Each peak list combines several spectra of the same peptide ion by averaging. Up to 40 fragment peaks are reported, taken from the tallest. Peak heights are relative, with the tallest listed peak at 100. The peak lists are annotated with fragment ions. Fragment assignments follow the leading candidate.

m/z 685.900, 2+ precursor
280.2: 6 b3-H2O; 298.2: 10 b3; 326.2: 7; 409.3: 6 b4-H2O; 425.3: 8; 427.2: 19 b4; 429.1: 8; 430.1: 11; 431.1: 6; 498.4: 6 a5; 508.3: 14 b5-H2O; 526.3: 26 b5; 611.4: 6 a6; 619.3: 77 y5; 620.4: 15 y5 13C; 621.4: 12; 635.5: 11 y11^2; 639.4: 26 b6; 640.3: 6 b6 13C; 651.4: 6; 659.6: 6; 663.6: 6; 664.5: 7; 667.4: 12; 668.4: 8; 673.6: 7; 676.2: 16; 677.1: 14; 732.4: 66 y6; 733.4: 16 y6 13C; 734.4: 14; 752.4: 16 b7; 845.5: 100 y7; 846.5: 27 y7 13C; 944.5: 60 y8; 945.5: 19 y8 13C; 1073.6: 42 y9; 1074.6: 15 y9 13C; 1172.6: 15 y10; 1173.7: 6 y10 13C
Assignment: TPVEVILPFVEK (firm)
Elemental formula: C66H107N13O18
Monoisotopic mass: 1369.7857 Da
Source protein: Ribulose-phosphate 3-epimerase (SPAC31G5.05c, O14105)
Location: 123-134
Species: Schizosaccharomyces pombe
Order not fixed by the main ion series: P8-K12

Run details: Source species: Schizosaccharomyces pombe. Note that fragmentation was by CID. The fragment scans are low resolution (about ±0.5 m/z).